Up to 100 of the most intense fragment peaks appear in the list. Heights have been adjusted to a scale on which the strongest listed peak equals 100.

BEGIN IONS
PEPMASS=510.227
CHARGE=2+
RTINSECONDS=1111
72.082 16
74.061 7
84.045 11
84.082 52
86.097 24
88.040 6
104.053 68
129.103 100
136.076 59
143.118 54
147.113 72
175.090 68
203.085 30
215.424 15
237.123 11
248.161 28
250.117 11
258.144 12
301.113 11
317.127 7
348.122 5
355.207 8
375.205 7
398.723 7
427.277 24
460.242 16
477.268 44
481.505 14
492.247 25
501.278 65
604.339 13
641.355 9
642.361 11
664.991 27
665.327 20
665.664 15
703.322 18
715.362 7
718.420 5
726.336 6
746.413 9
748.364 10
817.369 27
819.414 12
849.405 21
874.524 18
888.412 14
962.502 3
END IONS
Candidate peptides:
- MANDAGPDTK (secure)
Formula: C40H66N12O17S | Explained intensity: 47% | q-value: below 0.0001 | Precursor neutral mass: 1018.439 Da
Peaks accounted for:
Imm-T 74.061
Imm-K-NH3 84.082
Imm-D 88.040
Imm-M 104.053
y1-H2O 129.103
y1 147.113
a2 175.090
b2 203.085
y2 248.161
internal-AND 301.113
b3 317.127
y4 460.242
y7 703.322
y8 817.369
y9 888.412

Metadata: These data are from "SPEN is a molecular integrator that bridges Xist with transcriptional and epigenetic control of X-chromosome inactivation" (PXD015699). This one is from Mus musculus. Sample conditions: material: nuclear extract; extract: GFP-trap immunoprecipitate. Protease for the digest: trypsin. Setup: Q Exactive HF-X, HCD.